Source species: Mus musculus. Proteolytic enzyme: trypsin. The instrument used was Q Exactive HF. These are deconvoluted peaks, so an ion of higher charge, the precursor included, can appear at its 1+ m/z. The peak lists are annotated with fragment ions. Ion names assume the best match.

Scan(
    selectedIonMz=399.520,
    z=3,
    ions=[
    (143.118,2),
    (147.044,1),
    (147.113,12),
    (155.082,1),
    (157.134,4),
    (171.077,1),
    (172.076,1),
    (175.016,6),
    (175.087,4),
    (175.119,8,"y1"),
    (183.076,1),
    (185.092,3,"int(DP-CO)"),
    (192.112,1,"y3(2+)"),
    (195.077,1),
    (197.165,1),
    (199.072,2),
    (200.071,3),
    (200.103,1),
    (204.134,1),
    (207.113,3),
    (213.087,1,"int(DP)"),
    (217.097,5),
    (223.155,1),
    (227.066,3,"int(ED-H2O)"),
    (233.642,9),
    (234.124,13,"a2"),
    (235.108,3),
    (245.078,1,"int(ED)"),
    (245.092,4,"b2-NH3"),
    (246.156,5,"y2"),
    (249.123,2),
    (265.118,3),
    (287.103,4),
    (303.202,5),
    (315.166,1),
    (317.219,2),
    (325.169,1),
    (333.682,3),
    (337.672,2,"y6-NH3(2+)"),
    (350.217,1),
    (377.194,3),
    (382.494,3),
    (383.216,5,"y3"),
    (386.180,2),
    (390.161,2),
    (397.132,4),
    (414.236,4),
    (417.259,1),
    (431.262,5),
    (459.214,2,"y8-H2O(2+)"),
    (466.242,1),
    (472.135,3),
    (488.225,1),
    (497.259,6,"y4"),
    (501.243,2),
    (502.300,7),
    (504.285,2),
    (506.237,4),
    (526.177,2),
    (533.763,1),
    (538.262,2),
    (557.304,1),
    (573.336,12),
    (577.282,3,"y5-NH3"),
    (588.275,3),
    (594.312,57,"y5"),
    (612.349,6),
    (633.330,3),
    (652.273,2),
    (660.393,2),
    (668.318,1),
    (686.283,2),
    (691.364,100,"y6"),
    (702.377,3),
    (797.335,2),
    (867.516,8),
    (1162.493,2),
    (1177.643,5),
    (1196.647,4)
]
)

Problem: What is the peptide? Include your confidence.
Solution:
#1 NFEDPPNHAR (confidence 99%)

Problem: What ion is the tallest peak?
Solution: At m/z 691.364: y6, corresponding to the last 6 residues (PPNHAR), charge 1+.

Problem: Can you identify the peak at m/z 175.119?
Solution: Ion y1 is the peak at m/z 175.119: the last residue (R), charge 1+.